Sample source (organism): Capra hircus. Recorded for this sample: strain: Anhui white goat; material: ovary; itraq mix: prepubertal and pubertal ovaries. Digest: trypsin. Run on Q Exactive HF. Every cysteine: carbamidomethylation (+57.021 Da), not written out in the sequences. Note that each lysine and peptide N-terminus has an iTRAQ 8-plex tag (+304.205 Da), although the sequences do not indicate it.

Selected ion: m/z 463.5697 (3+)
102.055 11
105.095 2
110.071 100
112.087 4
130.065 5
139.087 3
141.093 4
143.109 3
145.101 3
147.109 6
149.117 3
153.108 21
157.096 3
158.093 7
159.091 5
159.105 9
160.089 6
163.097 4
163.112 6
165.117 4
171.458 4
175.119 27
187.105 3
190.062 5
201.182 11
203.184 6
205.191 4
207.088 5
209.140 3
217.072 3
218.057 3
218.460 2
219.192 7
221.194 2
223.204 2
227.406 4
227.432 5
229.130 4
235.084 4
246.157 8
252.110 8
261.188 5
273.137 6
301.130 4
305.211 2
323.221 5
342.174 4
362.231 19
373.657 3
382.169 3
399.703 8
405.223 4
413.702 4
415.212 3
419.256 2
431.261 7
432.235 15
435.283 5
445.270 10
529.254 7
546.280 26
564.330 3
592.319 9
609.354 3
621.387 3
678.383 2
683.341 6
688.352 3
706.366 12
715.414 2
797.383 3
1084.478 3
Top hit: GTENHNWAR
Match probability: 99%
Other candidates: n/a
Modified residues: only the fixed ones | Theoretical neutral mass: 1387.6900 Da | Precursor mass error: -1.9 ppm | Backbone bonds with an ion: 7 of 8 | Species: Capra hircus | Observed mass: 1387.687 Da
Explained peaks: 102.06 is immonium E | 110.07 is immonium H | 112.09 is immonium R-NH3 | 158.09 is y1-NH3 | 159.09 is immonium W | 175.12 is y1 | 229.13 is y2-NH3 | 246.16 is y2 | 252.11 is int NH | 273.14 is int NW-CO | 301.13 is int NW | 305.21 is tag ion | 342.17 is y5 2+ | 362.23 is b1 | 413.70 is b5-NH3 2+ | 415.21 is y3-NH3 | 432.24 is y3 | 435.28 is a2 | 445.27 is b2-H2O | 529.25 is y4-NH3 | 546.28 is y4 | 564.33 is a3 | 592.32 is b3 | 683.34 is y5 | 688.35 is b4-H2O | 706.37 is b4 | 797.38 is y6